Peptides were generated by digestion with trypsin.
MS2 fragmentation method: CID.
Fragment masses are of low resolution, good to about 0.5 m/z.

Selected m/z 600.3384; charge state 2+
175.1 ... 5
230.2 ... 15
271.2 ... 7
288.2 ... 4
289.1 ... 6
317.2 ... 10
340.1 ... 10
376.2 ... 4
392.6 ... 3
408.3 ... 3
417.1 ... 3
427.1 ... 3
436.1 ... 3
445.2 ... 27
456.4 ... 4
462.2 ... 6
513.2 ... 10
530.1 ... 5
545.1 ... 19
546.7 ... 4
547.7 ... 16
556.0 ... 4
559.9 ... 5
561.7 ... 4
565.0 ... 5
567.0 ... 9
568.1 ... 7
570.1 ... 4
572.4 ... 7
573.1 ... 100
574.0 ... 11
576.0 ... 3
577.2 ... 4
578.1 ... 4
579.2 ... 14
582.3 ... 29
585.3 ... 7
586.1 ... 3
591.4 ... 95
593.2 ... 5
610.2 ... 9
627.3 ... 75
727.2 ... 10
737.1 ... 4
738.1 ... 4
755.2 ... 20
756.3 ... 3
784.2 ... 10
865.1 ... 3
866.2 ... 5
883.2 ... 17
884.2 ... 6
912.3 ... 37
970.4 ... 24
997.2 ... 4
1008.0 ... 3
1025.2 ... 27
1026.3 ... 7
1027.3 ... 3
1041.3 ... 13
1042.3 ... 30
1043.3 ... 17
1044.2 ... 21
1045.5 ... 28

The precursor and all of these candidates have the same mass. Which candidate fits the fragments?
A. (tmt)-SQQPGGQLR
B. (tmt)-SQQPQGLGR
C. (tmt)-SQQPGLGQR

The answer is A.

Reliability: high
Matched peaks:
  175.1 y1 +R
  288.2 y2 +L
  530.1 y5 +GGQ
  627.3 y6 +P
  755.2 y7 +Q
  883.2 y8 +Q
  317.2 b1 +(tmt)-S
  445.2 b2 +Q
  573.1 b3 +Q
  727.2 b5 +PG
  784.2 b6 +G
  912.3 b7 +Q
  1025.2 b8 +L
  513.2 y5-NH3
  610.2 y6-NH3
  427.1 b2-H2O
  556.0 b3-NH3
  289.1 a1
  417.1 a2
  545.1 a3
  591.4 prec-H2O++
  574.0 b3 13C
  884.2 y8 13C
  1026.3 b8 13C